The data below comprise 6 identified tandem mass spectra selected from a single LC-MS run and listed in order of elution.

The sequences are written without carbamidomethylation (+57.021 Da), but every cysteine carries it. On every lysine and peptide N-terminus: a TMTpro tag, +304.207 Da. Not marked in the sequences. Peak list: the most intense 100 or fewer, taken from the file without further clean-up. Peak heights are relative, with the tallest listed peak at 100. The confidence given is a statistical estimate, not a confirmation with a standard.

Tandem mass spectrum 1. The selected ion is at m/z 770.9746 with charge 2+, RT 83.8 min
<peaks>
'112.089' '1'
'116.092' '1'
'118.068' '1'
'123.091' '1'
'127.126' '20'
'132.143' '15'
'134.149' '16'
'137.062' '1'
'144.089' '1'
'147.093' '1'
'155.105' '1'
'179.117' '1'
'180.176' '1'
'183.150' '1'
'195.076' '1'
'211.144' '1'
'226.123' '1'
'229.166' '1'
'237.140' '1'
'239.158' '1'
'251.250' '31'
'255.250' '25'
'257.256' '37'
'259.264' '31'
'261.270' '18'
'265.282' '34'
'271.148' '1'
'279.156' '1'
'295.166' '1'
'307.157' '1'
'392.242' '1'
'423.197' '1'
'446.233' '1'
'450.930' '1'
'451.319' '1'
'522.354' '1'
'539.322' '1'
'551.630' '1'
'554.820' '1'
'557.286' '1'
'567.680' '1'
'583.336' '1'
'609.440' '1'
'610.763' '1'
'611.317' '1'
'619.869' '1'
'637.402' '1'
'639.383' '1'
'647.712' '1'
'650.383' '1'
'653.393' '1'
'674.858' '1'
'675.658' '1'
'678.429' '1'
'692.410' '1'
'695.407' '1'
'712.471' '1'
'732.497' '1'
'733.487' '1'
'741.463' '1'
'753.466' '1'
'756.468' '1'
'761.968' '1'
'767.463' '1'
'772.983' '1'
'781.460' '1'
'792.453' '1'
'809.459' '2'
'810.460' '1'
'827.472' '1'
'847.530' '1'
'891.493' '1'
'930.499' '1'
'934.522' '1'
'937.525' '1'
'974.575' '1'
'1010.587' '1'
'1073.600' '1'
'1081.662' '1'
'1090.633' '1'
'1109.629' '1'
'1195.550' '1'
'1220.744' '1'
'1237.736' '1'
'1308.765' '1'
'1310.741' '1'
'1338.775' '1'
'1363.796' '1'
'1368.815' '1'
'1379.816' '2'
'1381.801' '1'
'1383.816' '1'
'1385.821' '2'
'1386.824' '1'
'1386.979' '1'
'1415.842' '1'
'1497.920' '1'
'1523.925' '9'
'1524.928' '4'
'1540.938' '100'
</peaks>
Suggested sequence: SFRNPLAK (confidence 90%)
Marked peaks:
mz,ion
127.126,tag reporter
132.143,tag reporter
134.149,tag reporter
392.242,b1
451.319,y1
522.354,y2
539.322,b2
695.407,b3
732.497,y4
761.968,precursor-H2O 2+
781.460,a4
809.459,b4
810.460,b4 isotope
1073.600,b7-NH3
1090.633,b7
1540.938,precursor

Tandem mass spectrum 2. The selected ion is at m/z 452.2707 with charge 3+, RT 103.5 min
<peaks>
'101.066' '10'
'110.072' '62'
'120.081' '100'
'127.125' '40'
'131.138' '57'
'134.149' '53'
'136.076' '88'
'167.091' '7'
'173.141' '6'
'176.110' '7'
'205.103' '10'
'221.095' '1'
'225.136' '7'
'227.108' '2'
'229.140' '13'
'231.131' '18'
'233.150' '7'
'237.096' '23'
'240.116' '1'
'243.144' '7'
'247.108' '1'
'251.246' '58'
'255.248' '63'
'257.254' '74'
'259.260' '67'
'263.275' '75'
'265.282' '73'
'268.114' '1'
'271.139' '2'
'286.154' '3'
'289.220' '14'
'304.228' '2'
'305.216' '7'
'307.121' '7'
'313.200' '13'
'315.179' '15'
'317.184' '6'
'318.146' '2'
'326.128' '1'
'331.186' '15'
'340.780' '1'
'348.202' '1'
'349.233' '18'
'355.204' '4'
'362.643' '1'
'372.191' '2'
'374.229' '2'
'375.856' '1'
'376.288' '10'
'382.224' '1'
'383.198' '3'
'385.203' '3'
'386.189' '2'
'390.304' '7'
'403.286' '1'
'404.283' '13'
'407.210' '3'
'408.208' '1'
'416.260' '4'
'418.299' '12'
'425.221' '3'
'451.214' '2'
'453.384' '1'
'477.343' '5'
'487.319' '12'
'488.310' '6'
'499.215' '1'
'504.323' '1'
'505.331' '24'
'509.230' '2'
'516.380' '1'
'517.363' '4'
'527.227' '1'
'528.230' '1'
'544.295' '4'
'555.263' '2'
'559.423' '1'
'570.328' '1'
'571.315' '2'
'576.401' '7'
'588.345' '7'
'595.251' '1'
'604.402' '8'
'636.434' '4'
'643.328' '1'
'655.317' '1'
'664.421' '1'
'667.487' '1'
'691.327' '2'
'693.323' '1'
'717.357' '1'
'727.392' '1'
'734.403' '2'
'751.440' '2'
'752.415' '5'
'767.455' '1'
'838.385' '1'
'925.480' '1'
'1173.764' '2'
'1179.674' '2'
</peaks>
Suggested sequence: LSVYTALQR (confidence 90%)
Marked peaks:
mz,ion
127.125,tag reporter
131.138,tag reporter
134.149,tag reporter
136.076,imm. Y
286.154,y2-NH3
305.216,whole tag
390.304,a1
416.260,y3
418.299,b1
477.343,a2
487.319,b2-H2O
505.331,b2
570.328,y5-H2O
571.315,y5-NH3
576.401,a3
588.345,y5
604.402,b3
767.455,b4

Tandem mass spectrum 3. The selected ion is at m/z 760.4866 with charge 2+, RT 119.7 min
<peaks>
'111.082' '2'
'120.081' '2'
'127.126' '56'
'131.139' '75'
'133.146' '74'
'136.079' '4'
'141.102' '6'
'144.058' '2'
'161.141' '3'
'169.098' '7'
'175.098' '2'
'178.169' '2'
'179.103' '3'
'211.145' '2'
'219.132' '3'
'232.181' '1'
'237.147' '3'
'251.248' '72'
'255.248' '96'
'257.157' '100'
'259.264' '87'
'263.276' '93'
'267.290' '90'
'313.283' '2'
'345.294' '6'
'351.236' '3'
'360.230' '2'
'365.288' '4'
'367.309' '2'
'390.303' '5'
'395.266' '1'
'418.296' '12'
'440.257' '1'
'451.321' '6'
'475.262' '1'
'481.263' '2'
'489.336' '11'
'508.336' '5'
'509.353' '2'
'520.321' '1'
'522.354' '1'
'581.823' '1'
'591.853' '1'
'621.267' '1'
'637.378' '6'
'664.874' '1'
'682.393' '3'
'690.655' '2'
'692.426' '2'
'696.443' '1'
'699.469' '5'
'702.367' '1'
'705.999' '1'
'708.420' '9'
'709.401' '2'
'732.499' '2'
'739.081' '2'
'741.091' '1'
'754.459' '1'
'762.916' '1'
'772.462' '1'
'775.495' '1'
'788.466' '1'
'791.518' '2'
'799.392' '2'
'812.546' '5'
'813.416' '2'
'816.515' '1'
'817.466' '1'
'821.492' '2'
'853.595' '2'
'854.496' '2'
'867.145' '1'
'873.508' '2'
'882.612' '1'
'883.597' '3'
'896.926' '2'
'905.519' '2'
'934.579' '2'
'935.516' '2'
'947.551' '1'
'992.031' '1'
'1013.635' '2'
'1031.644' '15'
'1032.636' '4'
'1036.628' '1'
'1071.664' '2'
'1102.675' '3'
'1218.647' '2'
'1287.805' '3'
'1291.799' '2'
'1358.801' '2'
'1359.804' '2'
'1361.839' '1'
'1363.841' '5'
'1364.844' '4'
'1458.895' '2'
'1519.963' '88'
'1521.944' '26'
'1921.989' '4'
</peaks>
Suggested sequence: LAPLLAEGK (confidence 90%)
Marked peaks:
mz,ion
127.126,tag reporter
131.139,tag reporter
133.146,tag reporter
390.303,a1
418.296,b1
451.321,y1
489.336,b2
508.336,y2
637.378,y3
699.469,b4
708.420,y4
812.546,b5
821.492,y5
883.597,b6
934.579,y6
1013.635,y7-H2O
1031.644,y7
1102.675,y8
1519.963,precursor

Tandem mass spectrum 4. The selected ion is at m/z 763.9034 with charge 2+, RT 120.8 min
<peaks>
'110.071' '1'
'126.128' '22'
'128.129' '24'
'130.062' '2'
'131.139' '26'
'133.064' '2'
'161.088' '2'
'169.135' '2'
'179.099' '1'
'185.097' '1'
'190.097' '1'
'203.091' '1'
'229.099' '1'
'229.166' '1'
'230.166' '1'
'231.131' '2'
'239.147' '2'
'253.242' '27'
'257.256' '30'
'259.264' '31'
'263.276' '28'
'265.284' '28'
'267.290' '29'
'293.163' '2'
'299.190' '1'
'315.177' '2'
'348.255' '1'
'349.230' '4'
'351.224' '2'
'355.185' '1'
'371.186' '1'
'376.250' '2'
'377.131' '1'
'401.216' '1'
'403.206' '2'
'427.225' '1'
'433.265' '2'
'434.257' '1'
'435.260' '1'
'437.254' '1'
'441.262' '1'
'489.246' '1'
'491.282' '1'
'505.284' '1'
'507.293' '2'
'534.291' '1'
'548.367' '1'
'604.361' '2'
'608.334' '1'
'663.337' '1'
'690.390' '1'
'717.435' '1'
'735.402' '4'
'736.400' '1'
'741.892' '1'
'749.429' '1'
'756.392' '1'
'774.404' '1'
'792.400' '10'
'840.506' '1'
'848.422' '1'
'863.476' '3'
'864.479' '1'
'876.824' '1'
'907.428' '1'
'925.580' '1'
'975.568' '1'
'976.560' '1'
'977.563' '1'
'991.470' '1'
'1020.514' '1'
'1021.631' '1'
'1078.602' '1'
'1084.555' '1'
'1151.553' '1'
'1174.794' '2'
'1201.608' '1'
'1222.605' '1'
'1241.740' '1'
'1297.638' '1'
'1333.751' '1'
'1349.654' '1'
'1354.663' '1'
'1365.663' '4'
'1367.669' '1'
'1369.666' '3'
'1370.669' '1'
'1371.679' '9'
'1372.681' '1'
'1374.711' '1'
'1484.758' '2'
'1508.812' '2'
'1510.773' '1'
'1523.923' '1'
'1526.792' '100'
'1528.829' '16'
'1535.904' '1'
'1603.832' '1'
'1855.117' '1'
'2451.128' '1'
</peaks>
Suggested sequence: AMLDQLMGTSR (confidence 90%)
Marked peaks:
mz,ion
126.128,tag reporter
128.129,tag reporter
131.139,tag reporter
348.255,a1
376.250,b1
507.293,b2
735.402,b4
736.400,b4 isotope
774.404,y7-H2O
792.400,y7
907.428,y8
976.560,b6
977.563,b6 isotope
1020.514,y9
1151.553,y10
1526.792,precursor

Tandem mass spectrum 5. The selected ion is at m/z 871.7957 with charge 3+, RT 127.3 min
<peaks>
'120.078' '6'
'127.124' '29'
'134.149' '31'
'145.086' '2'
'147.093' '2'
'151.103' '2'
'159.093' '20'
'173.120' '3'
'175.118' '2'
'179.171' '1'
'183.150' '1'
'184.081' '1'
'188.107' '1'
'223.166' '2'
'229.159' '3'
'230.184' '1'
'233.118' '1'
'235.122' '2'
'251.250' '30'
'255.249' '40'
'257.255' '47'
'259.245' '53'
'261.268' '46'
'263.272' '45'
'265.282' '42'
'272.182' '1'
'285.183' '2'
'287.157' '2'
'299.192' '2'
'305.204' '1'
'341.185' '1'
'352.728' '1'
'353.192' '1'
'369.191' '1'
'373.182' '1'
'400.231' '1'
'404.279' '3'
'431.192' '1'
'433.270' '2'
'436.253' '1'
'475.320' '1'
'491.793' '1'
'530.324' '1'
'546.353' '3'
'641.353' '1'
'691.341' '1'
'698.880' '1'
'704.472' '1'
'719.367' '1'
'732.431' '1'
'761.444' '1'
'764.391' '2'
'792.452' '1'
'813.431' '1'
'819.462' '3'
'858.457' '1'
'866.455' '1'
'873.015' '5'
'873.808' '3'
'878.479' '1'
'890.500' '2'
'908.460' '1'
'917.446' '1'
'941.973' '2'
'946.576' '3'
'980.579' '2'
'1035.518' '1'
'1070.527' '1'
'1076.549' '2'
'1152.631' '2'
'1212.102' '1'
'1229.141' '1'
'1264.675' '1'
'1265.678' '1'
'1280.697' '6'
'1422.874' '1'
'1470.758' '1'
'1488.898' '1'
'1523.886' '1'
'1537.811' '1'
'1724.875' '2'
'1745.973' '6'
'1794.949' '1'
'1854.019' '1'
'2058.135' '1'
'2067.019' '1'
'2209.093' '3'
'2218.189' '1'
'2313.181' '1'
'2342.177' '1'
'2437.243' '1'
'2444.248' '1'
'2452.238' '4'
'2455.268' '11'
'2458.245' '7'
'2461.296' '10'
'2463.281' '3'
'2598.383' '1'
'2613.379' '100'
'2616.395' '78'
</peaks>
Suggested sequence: VAAWSAWAADQGDFEKPR (confidence 90%)
Marked peaks:
mz,ion
120.078,imm. F
127.124,tag reporter
134.149,tag reporter
159.093,imm. W
175.118,y1
404.279,b1
475.320,b2
546.353,b3
704.472,y3
732.431,b4
819.462,b5
890.500,b6
980.579,y5
1152.631,y7
1280.697,y8
2342.177,b16

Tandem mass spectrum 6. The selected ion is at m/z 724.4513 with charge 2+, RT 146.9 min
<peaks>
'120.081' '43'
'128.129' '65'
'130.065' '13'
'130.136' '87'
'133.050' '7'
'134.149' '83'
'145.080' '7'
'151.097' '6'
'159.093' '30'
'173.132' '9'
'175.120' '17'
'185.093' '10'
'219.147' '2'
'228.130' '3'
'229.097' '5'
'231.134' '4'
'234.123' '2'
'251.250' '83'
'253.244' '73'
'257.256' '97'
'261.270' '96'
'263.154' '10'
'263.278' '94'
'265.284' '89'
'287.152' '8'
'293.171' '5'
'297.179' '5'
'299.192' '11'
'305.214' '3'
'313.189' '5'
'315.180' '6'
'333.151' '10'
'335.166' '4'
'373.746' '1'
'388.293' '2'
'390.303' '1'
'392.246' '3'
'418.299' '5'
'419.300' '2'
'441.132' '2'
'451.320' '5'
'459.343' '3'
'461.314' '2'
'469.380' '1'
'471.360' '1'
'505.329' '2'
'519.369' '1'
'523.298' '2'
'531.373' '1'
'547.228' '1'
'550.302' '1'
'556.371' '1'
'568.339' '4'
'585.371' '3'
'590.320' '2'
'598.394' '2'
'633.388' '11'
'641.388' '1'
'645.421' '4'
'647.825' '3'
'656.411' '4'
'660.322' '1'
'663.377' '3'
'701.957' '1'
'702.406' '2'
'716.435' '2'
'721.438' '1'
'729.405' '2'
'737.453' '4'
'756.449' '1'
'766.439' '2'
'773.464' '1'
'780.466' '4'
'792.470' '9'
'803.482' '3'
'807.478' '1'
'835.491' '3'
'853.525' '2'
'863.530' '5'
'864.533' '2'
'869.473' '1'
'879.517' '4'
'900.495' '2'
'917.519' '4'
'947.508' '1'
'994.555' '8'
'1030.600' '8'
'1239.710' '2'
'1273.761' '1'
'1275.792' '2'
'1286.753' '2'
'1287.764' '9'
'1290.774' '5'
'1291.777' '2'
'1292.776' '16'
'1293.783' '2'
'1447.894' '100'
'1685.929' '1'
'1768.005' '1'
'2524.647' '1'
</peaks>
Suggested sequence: IINFAPSLLR (confidence 90%)
Marked peaks:
mz,ion
120.081,imm. F
128.129,tag reporter
130.136,tag reporter
134.149,tag reporter
175.120,y1
305.214,whole tag
390.303,a1
418.299,b1
419.300,b1 isotope
531.373,b2
568.339,y5-NH3
585.371,y5
645.421,b3
656.411,y6
803.482,y7
863.530,b5
864.533,b5 isotope
900.495,y8-NH3
917.519,y8
1030.600,y9
1273.761,b9
1447.894,precursor

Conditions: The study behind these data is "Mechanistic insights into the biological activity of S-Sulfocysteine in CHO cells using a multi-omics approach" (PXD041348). Sample: Cricetulus griseus. Digestion: trypsin. Measurements were performed with timsTOF Pro as the instrument.